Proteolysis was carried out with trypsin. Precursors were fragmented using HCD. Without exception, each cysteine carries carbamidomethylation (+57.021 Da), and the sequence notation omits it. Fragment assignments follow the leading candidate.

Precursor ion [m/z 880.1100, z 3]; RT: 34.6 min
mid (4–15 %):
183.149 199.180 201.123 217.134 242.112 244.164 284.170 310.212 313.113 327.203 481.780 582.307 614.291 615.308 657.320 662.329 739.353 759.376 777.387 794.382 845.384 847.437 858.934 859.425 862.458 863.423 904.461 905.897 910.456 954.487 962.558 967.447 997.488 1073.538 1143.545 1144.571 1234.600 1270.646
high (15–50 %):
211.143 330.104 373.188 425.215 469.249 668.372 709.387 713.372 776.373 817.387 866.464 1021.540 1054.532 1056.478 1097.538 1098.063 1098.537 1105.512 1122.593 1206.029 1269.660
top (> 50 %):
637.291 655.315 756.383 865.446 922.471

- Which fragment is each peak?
  242.112 -> int PGS; 284.170 -> y2; 373.188 -> int PFQ; 469.249 -> y5; 614.291 -> int PGSPFQ; 655.315 -> y7; 657.320 -> b5; 739.353 -> b6-NH3; 756.383 -> b6; 847.437 -> y9-H2O; 858.934 -> b15 2+; 865.446 -> y9; 904.461 -> y10-H2O; 910.456 -> b8; 922.471 -> y10; 997.488 -> b9; 1021.540 -> y11; 1122.593 -> y12; 1269.660 -> y13

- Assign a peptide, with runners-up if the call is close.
  (+43.01)-YKGQHVPGSPFQFTVGPLGEGGAHK
How sure: 99%